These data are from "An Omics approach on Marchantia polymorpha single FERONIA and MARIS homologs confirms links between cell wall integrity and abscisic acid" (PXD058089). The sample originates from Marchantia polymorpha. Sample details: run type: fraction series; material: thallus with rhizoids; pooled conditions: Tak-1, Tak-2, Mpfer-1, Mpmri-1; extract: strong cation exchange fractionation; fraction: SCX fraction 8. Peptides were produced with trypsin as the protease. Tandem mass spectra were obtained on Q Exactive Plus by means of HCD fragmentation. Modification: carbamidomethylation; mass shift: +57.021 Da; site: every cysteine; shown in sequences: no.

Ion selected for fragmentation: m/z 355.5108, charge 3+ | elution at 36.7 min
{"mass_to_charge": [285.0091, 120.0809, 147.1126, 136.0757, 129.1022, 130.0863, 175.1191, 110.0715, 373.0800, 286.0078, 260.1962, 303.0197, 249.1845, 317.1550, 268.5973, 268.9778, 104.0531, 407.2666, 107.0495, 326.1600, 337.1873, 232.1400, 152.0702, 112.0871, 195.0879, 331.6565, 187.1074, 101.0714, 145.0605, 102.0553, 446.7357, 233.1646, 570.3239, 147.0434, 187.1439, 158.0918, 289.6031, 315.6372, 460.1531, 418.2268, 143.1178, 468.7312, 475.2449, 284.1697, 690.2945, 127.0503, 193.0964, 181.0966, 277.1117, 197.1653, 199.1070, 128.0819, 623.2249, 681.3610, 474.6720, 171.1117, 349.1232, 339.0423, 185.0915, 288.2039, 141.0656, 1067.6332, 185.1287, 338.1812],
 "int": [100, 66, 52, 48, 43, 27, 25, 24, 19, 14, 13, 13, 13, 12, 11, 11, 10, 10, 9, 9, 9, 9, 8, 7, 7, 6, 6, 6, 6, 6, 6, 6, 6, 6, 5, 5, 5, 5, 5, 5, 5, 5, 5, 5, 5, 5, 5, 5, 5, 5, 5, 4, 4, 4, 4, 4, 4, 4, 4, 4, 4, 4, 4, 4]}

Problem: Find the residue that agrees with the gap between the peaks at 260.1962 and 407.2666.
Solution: The gap equals 147.0704 and corresponds to phenylalanine (F), which has a residue mass of 147.0684.

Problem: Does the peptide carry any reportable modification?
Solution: No reportable modification.

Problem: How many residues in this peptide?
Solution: 9 residues long.

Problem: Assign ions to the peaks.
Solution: 147.1126 y1 +K | 260.1962 y2 +I | 407.2666 y3 +F | 570.3239 y4 +Y | 418.2268 y6++ +HQ | 446.7357 y7++ +G | 475.2449 y8++ +G | 129.1022 y1-H2O | 130.0863 y1-NH3 | 681.3610 y5-NH3 | 349.1232 b4-H2O | 145.0605 a2 | 101.0714 imm Q | 110.0715 imm H | 120.0809 imm F | 136.0757 imm Y

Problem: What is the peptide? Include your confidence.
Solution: DGGHQYFIK
How sure: 99%

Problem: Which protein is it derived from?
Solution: Raptor N-terminal CASPase-like domain-containing protein (AXG93_4689s1450, A0A176WKI0), residues 569 to 577; number of other genes with the same peptide: 1.

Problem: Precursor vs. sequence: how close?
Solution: The error is +1.8 ppm, given a calculated m/z of 355.5102.

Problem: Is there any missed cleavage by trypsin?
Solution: It has none.